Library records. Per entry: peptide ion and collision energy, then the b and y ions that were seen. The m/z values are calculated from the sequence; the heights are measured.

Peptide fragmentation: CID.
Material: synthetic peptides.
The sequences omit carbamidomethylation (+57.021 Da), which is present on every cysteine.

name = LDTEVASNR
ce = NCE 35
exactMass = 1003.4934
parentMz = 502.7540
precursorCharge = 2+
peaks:
    447.231:100 "y4"
    546.299:73 "y5"
    776.390:50 "y7"
    376.194:49 "y3"
    558.277:38 "b5"
    388.698:26 "y7²⁺"
    629.314:24 "b6"
    675.342:22 "y6"
    229.118:18 "b2"
    459.209:18 "b4"
    330.166:12 "b3"
    289.162:8 "y2"
    891.417:5 "y8"
    716.346:4 "b7"
    175.119:3 "y1"
    446.212:2 "y8²⁺"
    830.389:2 "b8"
//

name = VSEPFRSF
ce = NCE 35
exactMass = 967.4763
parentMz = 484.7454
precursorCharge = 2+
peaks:
    653.341:100 "y5"
    716.373:30 "b6"
    166.086:22 "y1"
    782.383:21 "y6"
    253.118:15 "y2"
    402.206:14 "b7²⁺"
    391.695:11 "y6²⁺"
    316.150:10 "b3"
    803.405:10 "b7"
    187.108:8 "b2"
    327.174:8 "y5²⁺"
    409.219:7 "y3"
    869.415:7 "y7"
    358.690:6 "b6²⁺"
    435.211:5 "y7²⁺"
    413.203:3 "b4"
    560.271:3 "b5"
    556.288:2 "y4"
//

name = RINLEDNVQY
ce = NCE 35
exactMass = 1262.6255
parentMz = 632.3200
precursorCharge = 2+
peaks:
    541.783:100 "b9²⁺"
    477.754:84 "b8²⁺"
    954.500:54 "b8"
    855.432:19 "b7"
    1082.559:19 "b9"
    310.140:18 "y2"
    497.319:8 "b4"
    626.362:8 "b5"
    428.220:7 "b7²⁺"
    741.389:5 "b6"
    384.235:3 "b3"
    767.321:3 "y6"
    182.081:2 "y1"
    270.192:2 "b2"
    409.208:2 "y3"
    523.251:2 "y4"
    880.405:2 "y7"
    994.448:2 "y8"
//

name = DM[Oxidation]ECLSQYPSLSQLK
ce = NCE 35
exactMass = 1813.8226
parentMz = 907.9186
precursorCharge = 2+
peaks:
    772.456:100 "y7"
    1043.381:51 "b8"
    935.520:49 "y8"
    1150.610:37 "y10"
    880.318:19 "b7"
    1063.578:13 "y9"
    475.287:12 "y4"
    1340.550:12 "b11"
    665.227:11 "b5"
    752.259:7 "b6"
    1263.694:7 "y11"
    1423.725:5 "y12"
    1668.724:5 "b14"
    552.143:4 "b4"
    1427.582:4 "b12"
    588.372:3 "y5"
    675.404:3 "y6"
    776.887:3 "y13²⁺"
    1552.768:3 "y13"
    388.255:2 "y3"
    392.112:2 "b3"
    850.405:2 "y14²⁺"
    1555.640:2 "b13"
    1140.434:1 "b9"
//

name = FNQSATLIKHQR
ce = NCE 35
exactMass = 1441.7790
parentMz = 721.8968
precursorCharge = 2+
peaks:
    440.236:100 "y3"
    568.331:95 "y4"
    681.415:74 "y5"
    895.547:68 "y7"
    1053.616:47 "y9"
    966.584:42 "y8"
    591.341:37 "y10²⁺"
    794.500:37 "y6"
    648.363:32 "y11²⁺"
    875.462:21 "b8"
    303.178:16 "y2"
    1268.675:16 "b11"
    262.119:11 "b2"
    527.312:11 "y9²⁺"
    649.294:11 "b6"
    762.378:11 "b7"
    1181.675:11 "y10"
    390.177:5 "b3"
    1003.557:5 "b9"
//

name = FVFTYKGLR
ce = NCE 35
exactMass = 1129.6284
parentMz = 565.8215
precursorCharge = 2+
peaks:
    442.753:100 "y7²⁺"
    884.499:56 "y7"
    737.430:25 "y6"
    636.383:18 "y5"
    473.319:15 "y4"
    345.224:13 "y3"
    247.144:12 "b2"
    492.287:9 "y8²⁺"
    394.213:5 "b3"
    369.219:3 "y6²⁺"
    495.260:3 "b4"
    956.524:3 "b8"
    175.119:2 "y1"
    658.324:2 "b5"
//

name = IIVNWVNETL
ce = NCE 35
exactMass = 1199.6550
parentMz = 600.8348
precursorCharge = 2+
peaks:
    725.434:100 "b6"
    476.235:86 "y4"
    575.304:64 "y5"
    875.426:50 "y7"
    1069.568:50 "b9"
    227.175:45 "b2"
    626.366:45 "b5"
    326.244:27 "b3"
    440.287:27 "b4"
    233.150:23 "y2"
    968.520:23 "b8"
    761.383:18 "y6"
    839.477:14 "b7"
    362.192:9 "y3"
//

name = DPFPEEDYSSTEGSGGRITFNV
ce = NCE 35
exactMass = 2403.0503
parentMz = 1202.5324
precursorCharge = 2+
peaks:
    1022.958:100 "y19²⁺"
    1096.493:67 "y20²⁺"
    1007.527:36 "y10"
    1143.993:24 "b21²⁺"
    1411.681:24 "y14"
    1574.745:21 "y15"
    1324.649:20 "y13"
    1136.569:19 "y11"
    863.473:16 "y8"
    1013.437:15 "b19²⁺"
    1145.019:14 "y21²⁺"
    1237.617:12 "y12"
    993.384:11 "b8"
    1080.416:11 "b9"
    1689.771:11 "y16"
    1086.971:10 "b20²⁺"
    1397.538:8 "b12"
    830.320:7 "b7"
    950.505:7 "y9"
    715.293:6 "b6"
    749.430:6 "y6"
    1167.448:6 "b10"
    1818.814:6 "y17"
    806.452:5 "y7"
    1541.591:4 "b14"
    1924.820:4 "b18"
    962.913:3 "b18²⁺"
    1268.495:3 "b11"
    1454.559:3 "b13"
    1811.735:3 "b17"
    360.155:2 "b3"
    586.251:2 "b5"
    593.329:2 "y5"
    906.371:2 "b17²⁺"
    974.432:2 "y18²⁺"
    1947.857:2 "y18"
    480.245:1 "y4"
    909.911:1 "y17²⁺"
    1598.613:1 "b15"
//